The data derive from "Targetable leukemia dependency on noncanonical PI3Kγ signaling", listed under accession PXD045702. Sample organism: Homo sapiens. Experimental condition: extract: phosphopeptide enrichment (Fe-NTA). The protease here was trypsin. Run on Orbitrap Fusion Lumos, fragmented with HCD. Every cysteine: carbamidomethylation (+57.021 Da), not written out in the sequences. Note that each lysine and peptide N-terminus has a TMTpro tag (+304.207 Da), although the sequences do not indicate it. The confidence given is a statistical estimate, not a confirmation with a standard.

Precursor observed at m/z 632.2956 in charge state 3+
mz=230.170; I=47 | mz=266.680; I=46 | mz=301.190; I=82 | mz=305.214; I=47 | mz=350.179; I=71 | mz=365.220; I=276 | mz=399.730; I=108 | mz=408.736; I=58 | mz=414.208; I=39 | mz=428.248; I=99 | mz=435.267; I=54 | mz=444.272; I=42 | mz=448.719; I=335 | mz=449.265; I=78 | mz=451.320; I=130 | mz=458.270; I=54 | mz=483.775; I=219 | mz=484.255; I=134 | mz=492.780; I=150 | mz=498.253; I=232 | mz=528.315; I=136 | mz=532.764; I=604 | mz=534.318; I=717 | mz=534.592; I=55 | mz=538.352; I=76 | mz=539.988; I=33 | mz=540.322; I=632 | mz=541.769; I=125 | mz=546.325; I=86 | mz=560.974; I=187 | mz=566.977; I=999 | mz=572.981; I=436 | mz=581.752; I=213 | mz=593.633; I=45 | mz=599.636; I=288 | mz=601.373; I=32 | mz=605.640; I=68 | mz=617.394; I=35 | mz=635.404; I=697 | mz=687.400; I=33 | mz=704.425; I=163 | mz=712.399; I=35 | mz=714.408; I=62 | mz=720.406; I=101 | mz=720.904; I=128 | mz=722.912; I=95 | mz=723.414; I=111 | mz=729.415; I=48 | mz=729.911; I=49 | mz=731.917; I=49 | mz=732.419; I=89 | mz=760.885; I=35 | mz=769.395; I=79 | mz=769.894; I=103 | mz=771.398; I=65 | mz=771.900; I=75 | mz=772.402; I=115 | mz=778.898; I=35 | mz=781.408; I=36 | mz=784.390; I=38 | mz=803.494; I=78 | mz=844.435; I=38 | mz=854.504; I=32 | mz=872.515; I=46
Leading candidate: ARS(ph)QS(ph)VS(ph)PSK
How sure: 0.98
Next best: nothing close
PTMs: phosphorylation on S3, phosphorylation on S5 and phosphorylation on S7
Formula: C58[13C]14H128N17[15N]4O31P3
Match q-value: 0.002
Source protein: Splicing factor, suppressor of white-apricot homolog (SFSWAP, Q12872)
Protein positions: 864-873
Organism: Homo sapiens
Measured neutral mass: 1893.865 Da
Residues the ladder does not order: A1-R2, S5-S7
Labelled peaks: 266.680 = b2++; 301.190 = b3-H3PO4++; 305.214 = intact tag; 350.179 = b3++; 365.220 = b4-H3PO4++; 414.208 = b4++; 448.719 = b5-H3PO4++; 451.320 = y1; 498.253 = b6-H3PO4++; 538.352 = y2; 581.752 = b7-H3PO4++; 599.636 = precursor-H3PO4+++; 601.373 = b3-H3PO4; 617.394 = y3-H2O; 635.404 = y3; 704.425 = y4-H3PO4; 784.390 = y4-H2O; 803.494 = y5-H3PO4